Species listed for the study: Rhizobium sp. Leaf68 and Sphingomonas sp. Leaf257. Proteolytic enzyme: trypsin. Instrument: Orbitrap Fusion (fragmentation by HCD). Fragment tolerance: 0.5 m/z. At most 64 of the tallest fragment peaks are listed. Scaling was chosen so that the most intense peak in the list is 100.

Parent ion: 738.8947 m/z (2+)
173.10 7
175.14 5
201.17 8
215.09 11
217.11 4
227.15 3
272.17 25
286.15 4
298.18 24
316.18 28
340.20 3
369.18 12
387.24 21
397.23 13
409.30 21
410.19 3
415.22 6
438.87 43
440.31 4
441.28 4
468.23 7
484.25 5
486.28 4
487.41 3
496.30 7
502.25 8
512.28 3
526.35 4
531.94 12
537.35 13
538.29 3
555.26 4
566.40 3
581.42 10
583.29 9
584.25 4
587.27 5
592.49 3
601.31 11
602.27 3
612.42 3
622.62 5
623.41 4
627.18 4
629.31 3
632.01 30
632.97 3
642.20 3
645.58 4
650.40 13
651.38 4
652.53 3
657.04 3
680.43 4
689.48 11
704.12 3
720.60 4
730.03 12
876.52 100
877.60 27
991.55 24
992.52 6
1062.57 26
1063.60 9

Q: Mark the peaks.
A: 175.14 -> y1; 215.09 -> b2; 272.17 -> y2; 298.18 -> b3-H2O; 316.18 -> b3; 387.24 -> a4; 397.23 -> b4-H2O; 409.30 -> y3; 410.19 -> y3 M+1; 415.22 -> b4; 438.87 -> y7++; 468.23 -> b5-H2O; 486.28 -> b5; 496.30 -> y8++; 531.94 -> y9++; 537.35 -> y4; 538.29 -> y4 M+1; 581.42 -> y10++; 583.29 -> b6-H2O; 584.25 -> b6-H2O M+1; 601.31 -> b6; 602.27 -> b6 M+1; 632.01 -> y11++; 650.40 -> y5; 651.38 -> y5 M+1; 689.48 -> y12++; 730.03 -> prec-H2O++; 876.52 -> y7; 877.60 -> y7 M+1; 991.55 -> y8; 992.52 -> y8 M+1; 1062.57 -> y9; 1063.60 -> y9 M+1

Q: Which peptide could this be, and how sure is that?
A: {"VDTVADPEIKHPR": "99%"}

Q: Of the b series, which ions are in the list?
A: b2, b3, b4, b5 and b6.

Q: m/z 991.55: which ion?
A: The m/z 991.55 peak is y8, meaning the last 8 residues (DPEIKHPR), charge 1+.

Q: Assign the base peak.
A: The ion at m/z 876.52 is y7, corresponding to the last 7 residues (PEIKHPR), charge 1+.